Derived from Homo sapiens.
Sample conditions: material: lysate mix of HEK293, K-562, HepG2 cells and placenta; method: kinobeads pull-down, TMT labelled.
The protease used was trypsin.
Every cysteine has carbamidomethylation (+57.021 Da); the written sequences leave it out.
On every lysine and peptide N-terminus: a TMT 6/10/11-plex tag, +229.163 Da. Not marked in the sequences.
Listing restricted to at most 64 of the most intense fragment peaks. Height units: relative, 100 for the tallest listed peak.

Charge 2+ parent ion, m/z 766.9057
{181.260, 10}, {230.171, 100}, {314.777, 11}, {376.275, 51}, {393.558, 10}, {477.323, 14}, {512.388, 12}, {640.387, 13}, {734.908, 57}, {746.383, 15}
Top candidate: TGGTAEM(+15.99)YTK [0.90]
Share of listed intensity explained: 85%; Cleavages seen: 4 of 9; Observed mass: 1531.797 Da; Stretches of unproven order: T1-E6
Assignments: 230.171 is whole tag, 376.275 is y1, 477.323 is y2, 640.387 is y3, 734.908 is p-CH4SO++, 746.383 is b6